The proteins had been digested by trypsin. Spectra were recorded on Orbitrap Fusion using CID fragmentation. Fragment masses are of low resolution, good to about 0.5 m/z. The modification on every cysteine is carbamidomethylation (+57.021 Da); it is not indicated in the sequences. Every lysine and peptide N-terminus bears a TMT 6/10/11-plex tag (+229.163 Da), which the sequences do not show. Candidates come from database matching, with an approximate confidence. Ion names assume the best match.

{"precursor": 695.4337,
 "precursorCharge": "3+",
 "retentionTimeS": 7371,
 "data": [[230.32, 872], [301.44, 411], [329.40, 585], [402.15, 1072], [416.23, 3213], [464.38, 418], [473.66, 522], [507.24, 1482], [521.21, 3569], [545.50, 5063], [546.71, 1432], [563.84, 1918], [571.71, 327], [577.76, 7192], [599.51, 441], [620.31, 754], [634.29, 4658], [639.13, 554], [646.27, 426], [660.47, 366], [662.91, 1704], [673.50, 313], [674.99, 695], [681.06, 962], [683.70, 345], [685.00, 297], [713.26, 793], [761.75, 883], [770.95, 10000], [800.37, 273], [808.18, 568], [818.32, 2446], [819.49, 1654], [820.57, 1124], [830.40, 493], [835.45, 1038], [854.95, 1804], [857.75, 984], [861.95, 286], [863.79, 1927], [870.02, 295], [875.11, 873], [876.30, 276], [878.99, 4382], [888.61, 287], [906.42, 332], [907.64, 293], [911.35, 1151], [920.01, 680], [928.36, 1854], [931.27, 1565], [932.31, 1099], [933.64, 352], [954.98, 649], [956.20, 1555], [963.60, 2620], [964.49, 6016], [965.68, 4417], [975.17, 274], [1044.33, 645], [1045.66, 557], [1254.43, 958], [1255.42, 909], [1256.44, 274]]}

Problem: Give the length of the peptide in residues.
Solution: 16 residues in total.

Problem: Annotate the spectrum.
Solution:
| m/z | ion |
|---|---|
| 545.50 | y5+ |
| 660.47 | y6+ |
| 818.32 | y8+ |
| 931.27 | y9+ |
| 1254.43 | y12+ |
| 835.45 | y14++ |
| 878.99 | y15++ |
| 416.23 | b2+ |
| 830.40 | b4+ |
| 464.38 | b5++ |
| 521.21 | b6++ |
| 577.76 | b7++ |
| 634.29 | b8++ |
| 662.91 | b9++ |
| 770.95 | b11++ |
| 863.79 | b13++ |
| 920.01 | b14++ |
| 800.37 | y8-H2O+ |
| 854.95 | b13-NH3++ or b13-H2O++ |
| 911.35 | b14-H2O++ or b14-NH3++ |
| 819.49 | y8+ M+1 |
| 932.31 | y9+ M+1 |
| 1255.42 | y12+ M+1 |

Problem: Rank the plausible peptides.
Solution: VSGKPLLIGTDVSLAR, 99%

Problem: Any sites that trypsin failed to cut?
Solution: No missed sites.

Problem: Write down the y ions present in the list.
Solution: y5, y6, y8, y9, y12, y14 and y15.

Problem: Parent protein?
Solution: DDB1- and CUL4-associated factor 1 (DCAF1, Q9Y4B6), residues 816 to 831.